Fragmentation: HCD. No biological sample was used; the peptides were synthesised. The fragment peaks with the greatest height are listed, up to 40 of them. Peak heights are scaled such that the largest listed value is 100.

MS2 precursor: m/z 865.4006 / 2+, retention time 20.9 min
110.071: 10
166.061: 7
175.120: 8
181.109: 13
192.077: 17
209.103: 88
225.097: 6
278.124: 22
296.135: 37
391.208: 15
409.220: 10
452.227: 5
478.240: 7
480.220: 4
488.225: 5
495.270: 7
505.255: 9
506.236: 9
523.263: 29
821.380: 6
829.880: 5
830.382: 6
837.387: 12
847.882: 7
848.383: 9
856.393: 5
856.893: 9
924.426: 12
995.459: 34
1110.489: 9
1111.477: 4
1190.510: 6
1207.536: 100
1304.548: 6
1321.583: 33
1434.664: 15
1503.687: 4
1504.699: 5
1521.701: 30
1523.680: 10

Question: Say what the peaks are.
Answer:
| m/z | ion |
|---|---|
| 175.120 | y1 |
| 837.387 | y8 |
| 924.426 | y9 |
| 995.459 | y10 |
| 1110.489 | y11 |
| 1207.536 | y12 |
| 1321.583 | y13 |
| 1434.664 | y14 |
| 1521.701 | y15 |
| 829.880 | y16^2 |
| 209.103 | b2 |
| 296.135 | b3 |
| 409.220 | b4 |
| 523.263 | b5 |
| 1190.510 | y12-17 |
| 1304.548 | y13-17 |
| 1503.687 | y15-18 |
| 278.124 | b3-18 |
| 391.208 | b4-18 |
| 505.255 | b5-18 |
| 506.236 | b5-17 |
| 181.109 | a2 |
| 495.270 | a5 |
| 856.393 | p-18^2 |
| 856.893 | p-17^2 |
| 225.097 | HS internal |
| 452.227 | HSLN internal |
| 110.071 | immonium H |
| 830.382 | y16^2 M+1 |
| 1504.699 | y15-18 M+1 |

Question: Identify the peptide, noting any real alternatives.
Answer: AHSLNPDASGSSC[Carbamidomethyl]SLAR (99%)